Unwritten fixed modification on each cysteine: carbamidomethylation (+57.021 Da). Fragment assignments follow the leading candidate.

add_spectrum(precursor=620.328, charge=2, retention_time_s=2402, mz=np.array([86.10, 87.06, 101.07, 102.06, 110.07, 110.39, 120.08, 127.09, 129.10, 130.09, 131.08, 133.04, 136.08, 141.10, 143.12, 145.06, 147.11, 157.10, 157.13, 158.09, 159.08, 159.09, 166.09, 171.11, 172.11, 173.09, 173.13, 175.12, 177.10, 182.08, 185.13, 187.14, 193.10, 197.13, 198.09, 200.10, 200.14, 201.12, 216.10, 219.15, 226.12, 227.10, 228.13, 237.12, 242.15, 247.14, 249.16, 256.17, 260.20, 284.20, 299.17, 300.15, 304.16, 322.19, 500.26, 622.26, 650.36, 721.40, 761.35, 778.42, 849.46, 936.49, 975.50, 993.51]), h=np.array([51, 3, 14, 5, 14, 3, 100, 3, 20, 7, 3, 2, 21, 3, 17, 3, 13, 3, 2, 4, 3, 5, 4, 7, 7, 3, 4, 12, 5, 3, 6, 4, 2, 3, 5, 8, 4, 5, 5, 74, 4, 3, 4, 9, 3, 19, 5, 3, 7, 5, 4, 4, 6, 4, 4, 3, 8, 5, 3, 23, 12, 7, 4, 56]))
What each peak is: 86.10 = immonium L/I, 101.07 = immonium Q, 120.08 = immonium F, 129.10 = VG-CO internal, 131.08 = SA-CO internal, 145.06 = GS internal, 157.10 = VG internal, 158.09 = y1-NH3, 159.08 = SA internal, 175.12 = y1, 198.09 = SQ-H2O internal, 200.10 = AGA internal, 216.10 = SQ internal, 219.15 = a2, 242.15 = QL internal, 247.14 = b2, 304.16 = b3, 322.19 = y2, 650.36 = y5, 721.40 = y6, 778.42 = y7, 849.46 = y8, 936.49 = y9, 975.50 = y10-H2O, 993.51 = y10
Best candidate: FVGSAGASQLFR
How sure: 99%
Intensity explained: 68%; Bonds covered: 8 of 11; Neutral mass: 1238.641 Da; Termini: one end was not made by the enzyme

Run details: The sample: material: liver. Protease: trypsin. The method of fragmentation was HCD.